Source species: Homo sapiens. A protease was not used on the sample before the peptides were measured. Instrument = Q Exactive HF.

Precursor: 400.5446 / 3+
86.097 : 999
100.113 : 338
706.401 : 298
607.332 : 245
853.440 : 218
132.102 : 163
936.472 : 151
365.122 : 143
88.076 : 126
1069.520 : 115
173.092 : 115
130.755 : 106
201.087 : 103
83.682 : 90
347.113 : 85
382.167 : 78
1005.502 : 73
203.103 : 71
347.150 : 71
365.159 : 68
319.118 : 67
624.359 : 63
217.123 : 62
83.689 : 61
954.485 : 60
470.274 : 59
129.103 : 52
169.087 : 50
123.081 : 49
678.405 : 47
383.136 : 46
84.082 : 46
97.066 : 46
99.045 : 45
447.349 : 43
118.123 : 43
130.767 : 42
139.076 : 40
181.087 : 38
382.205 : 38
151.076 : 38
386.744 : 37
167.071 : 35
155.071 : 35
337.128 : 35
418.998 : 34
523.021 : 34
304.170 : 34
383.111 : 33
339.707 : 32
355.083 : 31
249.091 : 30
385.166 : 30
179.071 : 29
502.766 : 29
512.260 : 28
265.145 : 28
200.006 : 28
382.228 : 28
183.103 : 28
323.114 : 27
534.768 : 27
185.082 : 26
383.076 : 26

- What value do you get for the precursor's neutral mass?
  1198.612 Da [(m/z − 1.00728) × 3].

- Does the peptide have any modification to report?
  Yes, it carries oxidation on M7.

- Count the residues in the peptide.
  The peptide is 10 residues long.

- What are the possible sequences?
  AELRHVM(ox)TNL - very high, 99%

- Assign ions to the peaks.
  m/z 86.097: imm(L/I)
m/z 132.102: y1
m/z 173.092: a2
m/z 201.087: b2
m/z 249.091: internal-M(ox)T
m/z 304.170: b5++
m/z 470.274: b4
m/z 534.768: b9++
m/z 607.332: b5
m/z 678.405: a6
m/z 706.401: b6
m/z 853.440: b7
m/z 936.472: b8-H2O
m/z 954.485: b8

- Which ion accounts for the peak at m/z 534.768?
  The peak at m/z 534.768 belongs to b9++, i.e. the first 9 residues (AELRHVMTN), charge 2+.

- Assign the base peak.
  m/z 86.097 is assigned as imm(L/I), that is, the immonium ion of leucine or isoleucine.

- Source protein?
  Calmodulin-1 (CALM1, P0DP23), residues 104 to 113.